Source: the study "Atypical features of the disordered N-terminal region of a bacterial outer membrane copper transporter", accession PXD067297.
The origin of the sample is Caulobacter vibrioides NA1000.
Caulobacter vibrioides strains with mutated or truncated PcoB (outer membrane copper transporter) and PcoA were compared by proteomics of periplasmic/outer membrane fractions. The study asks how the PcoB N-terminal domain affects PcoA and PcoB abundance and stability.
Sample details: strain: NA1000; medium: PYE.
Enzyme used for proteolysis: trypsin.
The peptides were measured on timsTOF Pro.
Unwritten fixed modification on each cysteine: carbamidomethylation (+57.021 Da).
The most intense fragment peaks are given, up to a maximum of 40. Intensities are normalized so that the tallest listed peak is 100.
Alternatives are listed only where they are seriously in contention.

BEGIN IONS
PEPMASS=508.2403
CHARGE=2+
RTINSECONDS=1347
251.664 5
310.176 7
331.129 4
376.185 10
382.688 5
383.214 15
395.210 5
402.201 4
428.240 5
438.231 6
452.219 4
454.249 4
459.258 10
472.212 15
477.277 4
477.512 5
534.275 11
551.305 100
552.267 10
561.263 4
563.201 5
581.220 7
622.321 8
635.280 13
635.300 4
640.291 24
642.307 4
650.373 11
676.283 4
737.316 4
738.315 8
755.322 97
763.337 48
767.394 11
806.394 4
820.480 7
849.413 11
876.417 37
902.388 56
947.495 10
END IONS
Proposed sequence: LFDSDQYK
Confidence: very high, 99%
Other contenders: none
Theoretical neutral mass: 1014.4658 Da | Cleavages seen: 5 of 7 | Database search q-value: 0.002 | Protein match: Putrescine-binding periplasmic protein (CCNA_03239, A0A0H3CBV6) | Organism: Caulobacter vibrioides | Precursor neutral mass: 1014.466 Da | Specificity: one end was not made by the enzyme | Order not shown by the fragments: S4-D5, Y7-K8
Peak annotations:
310.176 → y2
376.185 → b3
438.231 → y3
640.291 → y5
737.316 → y6-H2O
755.322 → y6
902.388 → y7